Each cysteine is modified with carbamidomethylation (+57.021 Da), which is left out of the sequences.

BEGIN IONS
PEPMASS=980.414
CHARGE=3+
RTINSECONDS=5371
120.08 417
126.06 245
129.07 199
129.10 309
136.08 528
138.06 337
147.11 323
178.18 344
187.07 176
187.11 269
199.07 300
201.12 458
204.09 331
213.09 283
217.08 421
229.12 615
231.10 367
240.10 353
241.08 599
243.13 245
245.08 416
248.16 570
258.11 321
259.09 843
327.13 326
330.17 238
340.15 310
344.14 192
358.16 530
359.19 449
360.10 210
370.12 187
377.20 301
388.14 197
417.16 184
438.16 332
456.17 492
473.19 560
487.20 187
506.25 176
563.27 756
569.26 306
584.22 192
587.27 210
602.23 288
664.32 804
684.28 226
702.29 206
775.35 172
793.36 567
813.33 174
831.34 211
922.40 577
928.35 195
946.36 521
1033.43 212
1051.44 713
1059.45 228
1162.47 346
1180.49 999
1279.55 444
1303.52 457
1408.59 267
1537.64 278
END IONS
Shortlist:
  EQSELDQ[Deamidated]DLEDVEEVEEEETGEETK (prob. 0.99)
Modified residues: deamidation on Q7; Molecular formula: C118H183N27O60; Intensity explained: 85%; Cleavages seen: 20 of 24; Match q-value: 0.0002; Protein: Nucleosome assembly protein 1-like 1 (Nap1l1, P28656); Protein's organism: Mus musculus; Residues whose order the peaks leave open: E1-Q2, S3-L5, E10-D11
Labelled peaks:
y1 147.11
y2 248.16
y3 377.20
y4 506.25
y5 563.27
y6 664.32
y7 793.36
y8 922.40
y9 1051.44
y10 1180.49
y11 1279.55
y12 1408.59
y13 1537.64
b2 258.11
b5 587.27
b6 702.29
b7 831.34
b8 946.36
b9 1059.45
b11 1303.52
y1-H2O 129.10
y3-H2O 359.19
y7-H2O 775.35
y9-H2O 1033.43
y10-H2O 1162.47
b2-H2O 240.10
b2-NH3 241.08
b3-H2O 327.13
b4-H2O 456.17
b5-H2O 569.26
b6-H2O 684.28
b7-H2O 813.33
b8-H2O 928.35
internal-GE 187.07
internal-SE-H2O 199.07
internal-LD-CO 201.12
internal-ET-H2O 213.09
internal-SE 217.08
internal-LD 229.12
internal-ET 231.10
internal-EL 243.13
internal-DQ[Deamidated] 245.08
internal-EE 259.09
internal-SEL 330.17
internal-ELD-H2O 340.15
internal-EDV 344.14
internal-ELD 358.16
internal-DQ[Deamidated]D 360.10
internal-EEE-H2O 370.12
internal-EEE 388.14
internal-EETG 417.16
internal-LDQ[Deamidated]D 473.19
internal-ELDQ[Deamidated] 487.20

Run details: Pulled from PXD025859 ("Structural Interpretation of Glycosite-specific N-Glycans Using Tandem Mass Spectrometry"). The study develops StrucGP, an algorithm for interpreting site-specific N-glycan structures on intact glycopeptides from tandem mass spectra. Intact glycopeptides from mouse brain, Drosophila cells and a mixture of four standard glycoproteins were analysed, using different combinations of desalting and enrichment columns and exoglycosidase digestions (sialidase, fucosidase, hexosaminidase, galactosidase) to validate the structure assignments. Sample details: organism: Mus musculus; material: brain; treatment: sialidase. The protein sample was treated with trypsin for digestion. Note that the data were acquired on Orbitrap Fusion Lumos with HCD fragmentation.